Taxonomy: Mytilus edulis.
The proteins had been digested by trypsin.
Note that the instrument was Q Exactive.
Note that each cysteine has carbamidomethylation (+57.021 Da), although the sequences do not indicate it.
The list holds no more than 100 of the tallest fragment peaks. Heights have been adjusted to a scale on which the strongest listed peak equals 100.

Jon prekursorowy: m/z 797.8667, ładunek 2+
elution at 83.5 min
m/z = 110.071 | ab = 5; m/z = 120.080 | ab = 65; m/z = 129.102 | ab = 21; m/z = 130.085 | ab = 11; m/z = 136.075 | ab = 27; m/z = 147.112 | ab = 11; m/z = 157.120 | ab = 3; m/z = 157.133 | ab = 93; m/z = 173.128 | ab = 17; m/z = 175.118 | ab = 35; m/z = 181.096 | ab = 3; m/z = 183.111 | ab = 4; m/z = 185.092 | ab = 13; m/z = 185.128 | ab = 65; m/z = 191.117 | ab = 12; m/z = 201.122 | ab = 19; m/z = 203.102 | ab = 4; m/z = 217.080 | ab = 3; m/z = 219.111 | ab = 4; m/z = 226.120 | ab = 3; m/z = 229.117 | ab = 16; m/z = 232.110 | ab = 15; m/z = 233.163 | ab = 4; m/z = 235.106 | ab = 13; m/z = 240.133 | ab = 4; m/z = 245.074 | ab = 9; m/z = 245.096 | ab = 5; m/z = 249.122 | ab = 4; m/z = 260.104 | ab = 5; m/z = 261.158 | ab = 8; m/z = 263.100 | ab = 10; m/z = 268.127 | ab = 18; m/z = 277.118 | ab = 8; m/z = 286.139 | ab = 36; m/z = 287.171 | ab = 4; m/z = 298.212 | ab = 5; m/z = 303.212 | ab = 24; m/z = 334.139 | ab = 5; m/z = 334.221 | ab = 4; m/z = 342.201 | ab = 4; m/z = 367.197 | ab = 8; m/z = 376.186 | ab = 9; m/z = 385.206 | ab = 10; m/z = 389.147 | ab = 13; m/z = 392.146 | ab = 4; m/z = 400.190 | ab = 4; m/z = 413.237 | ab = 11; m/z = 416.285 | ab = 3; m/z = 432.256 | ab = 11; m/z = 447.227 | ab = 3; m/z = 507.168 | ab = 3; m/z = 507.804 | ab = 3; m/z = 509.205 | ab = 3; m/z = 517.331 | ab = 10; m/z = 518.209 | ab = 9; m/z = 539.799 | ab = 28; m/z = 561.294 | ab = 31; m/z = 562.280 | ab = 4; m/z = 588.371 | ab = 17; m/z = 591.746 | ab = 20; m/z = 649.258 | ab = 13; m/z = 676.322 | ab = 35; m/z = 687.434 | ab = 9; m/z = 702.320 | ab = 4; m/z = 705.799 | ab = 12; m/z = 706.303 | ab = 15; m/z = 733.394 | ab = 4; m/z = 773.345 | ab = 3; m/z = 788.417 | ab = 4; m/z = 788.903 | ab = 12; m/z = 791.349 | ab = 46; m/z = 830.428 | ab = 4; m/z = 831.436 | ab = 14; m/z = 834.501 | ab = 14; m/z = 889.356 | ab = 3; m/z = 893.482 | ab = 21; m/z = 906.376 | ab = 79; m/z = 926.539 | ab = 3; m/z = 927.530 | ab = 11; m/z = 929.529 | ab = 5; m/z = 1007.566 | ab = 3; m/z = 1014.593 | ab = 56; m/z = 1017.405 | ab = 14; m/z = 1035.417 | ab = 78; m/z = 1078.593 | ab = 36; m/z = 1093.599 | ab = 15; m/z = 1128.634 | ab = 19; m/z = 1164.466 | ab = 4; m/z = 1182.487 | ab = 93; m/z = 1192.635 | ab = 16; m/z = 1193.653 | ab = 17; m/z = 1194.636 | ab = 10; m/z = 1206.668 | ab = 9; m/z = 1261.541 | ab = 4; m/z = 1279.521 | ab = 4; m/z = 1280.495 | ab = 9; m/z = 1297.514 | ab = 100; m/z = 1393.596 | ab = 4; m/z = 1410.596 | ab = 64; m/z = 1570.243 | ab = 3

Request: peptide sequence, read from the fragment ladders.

The precursor ion at m/z 797.8667 carries charge 2+, so its neutral mass is 1593.719 Da.

y ions read from the C-terminal end; the starting point is water plus a proton (19.018):
y1 175.118: +156.100 = R
y2 303.212: +128.094 = K
y3 432.256: +129.044 = E
y4 561.294: +129.038 = E
y5 676.322: +115.028 = D
y6 791.349: +115.027 = D
y7 906.376: +115.027 = D
y8 1035.417: +129.041 = E
y9 1182.487: +147.070 = F
y10 1297.514: +115.027 = D
y11 1410.596: +113.082 = L/I
Step from the final y ion to the whole peptide (MH+): 184.13 = a gap, perhaps A + L/I

b series, read from the N-terminus, beginning at a proton (1.007):
b2 185.128: +184.121 = a gap, perhaps A + L/I
b3 298.212: +113.084 = L/I
b4 413.237: +115.025 = D

Combined: <gap 184.121>LDFEDDDEEKR. These steps give only the mass of each gap. Read L as L or I.

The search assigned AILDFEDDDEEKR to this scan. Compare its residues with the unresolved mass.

The gap of 184.121 is AI, calculated 184.121.
Calculated mass 1593.716 Da; observed 1593.719 Da.

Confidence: confident
Peak identities:
| m/z | ion |
|---|---|
| 120.08 | Imm-F |
| 157.13 | a2+ |
| 175.12 | y1+ |
| 185.13 | b2+ |
| 201.12 | int(LD-CO) |
| 217.08 | int(ED-CO) |
| 229.12 | int(LD) |
| 235.11 | int(DF-CO) |
| 245.07 | int(ED) |
| 249.12 | int(FE-CO) |
| 263.10 | int(DF) |
| 277.12 | int(FE) |
| 298.21 | b3+ |
| 303.21 | y2+ |
| 342.20 | int(ILD) |
| 376.19 | int(LDF) |
| 392.15 | int(DFE) |
| 413.24 | b4+ |
| 432.26 | y3+ |
| 507.17 | int(DFED) |
| 509.21 | y8-H2O++ |
| 518.21 | y8++ |
| 561.29 | y4+ |
| 591.75 | y9++ |
| 649.26 | y10++ |
| 676.32 | y5+ |
| 705.80 | y11++ |
| 706.30 | y11++ M+1 |
| 773.35 | y6-H2O+ |
| 791.35 | y6+ |
| 889.36 | y7-NH3+ |
| 906.38 | y7+ |
| 1017.41 | y8-H2O+ |
| 1035.42 | y8+ |
| 1164.47 | y9-H2O+ |
| 1182.49 | y9+ |
| 1280.50 | y10-NH3+ |
| 1297.51 | y10+ |
| 1410.60 | y11+ |